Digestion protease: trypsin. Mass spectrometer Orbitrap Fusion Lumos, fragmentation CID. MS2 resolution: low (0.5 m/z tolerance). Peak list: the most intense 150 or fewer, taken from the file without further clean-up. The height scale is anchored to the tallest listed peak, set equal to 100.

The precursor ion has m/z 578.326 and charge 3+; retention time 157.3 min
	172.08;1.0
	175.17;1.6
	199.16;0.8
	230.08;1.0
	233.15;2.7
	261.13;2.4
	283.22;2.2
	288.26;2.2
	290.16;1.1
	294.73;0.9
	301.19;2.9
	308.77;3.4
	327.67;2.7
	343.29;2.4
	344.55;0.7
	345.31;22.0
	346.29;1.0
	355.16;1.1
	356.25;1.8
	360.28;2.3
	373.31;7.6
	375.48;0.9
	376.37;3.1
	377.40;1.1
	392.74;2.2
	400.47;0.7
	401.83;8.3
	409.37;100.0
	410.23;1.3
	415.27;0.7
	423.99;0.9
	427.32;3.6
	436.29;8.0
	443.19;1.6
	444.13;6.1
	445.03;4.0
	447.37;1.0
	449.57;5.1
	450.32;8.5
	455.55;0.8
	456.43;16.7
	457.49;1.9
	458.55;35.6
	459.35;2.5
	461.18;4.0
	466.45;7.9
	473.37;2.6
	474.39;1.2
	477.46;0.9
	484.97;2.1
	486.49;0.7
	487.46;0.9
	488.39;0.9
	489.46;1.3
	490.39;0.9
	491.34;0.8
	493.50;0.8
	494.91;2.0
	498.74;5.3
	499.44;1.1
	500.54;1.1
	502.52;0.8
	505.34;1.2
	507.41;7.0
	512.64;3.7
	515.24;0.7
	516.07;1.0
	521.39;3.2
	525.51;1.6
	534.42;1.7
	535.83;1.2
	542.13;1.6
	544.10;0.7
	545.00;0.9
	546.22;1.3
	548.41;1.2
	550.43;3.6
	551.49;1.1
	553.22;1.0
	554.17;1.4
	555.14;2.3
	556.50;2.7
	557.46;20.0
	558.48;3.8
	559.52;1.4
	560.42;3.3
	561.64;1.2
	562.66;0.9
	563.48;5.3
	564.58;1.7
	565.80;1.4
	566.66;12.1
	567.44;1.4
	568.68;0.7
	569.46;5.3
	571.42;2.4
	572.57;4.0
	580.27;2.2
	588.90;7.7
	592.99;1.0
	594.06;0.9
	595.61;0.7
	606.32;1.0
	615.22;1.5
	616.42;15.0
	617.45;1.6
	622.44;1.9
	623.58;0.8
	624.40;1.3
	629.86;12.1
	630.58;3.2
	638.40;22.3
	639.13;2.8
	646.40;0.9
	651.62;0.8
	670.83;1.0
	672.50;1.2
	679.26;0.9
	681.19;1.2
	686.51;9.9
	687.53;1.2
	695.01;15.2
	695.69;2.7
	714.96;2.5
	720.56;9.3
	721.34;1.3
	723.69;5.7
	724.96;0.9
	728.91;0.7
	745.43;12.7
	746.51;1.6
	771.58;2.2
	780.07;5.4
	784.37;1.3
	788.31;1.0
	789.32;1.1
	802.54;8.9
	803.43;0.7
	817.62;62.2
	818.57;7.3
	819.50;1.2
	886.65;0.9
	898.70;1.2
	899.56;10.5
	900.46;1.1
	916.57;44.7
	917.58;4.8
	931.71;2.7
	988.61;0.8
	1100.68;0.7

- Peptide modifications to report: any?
  Yes, it is modified: a TMT 6/10/11-plex tag on the N-terminus and carbamidomethylation on C3.

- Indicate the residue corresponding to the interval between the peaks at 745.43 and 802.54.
  Taking the difference yields 57.11, in agreement with glycine (G), residue mass 57.02.

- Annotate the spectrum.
  288.26: y2 +IR; 345.31: y3 +G; 557.46: y5 +VL; 720.56: y6 +Y; 817.62: y7 +P; 409.37: y7^2+; 931.71: y8 +N; 466.45: y8^2+; 494.91: y9^2+ +G; 343.29: b1 +[TMT6plex]-L; 456.43: b2 +I; 616.42: b3 +C[Carbamidomethyl]; 745.43: b4 +E; 802.54: b5 +G; 401.83: b5^2+; 916.57: b6 +N; 507.41: b7^2+ +P; 588.90: b8^2+ +Y; 638.40: b9^2+ +V; 695.01: b10^2+ +L; 780.07: b12^2+ +GI; 899.56: b6-NH3; 458.55: y4 or b6^2+; 457.49: b2 isotope; 558.48: y5 isotope; 617.45: b3 isotope; 746.51: b4 isotope; 803.43: b5 isotope; 818.57: y7 isotope; 900.46: b6-NH3 isotope; 917.58: b6 isotope

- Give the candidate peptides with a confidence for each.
  [TMT6plex]-LIC[Carbamidomethyl]EGNPYVLGIR [almost certain, 99%]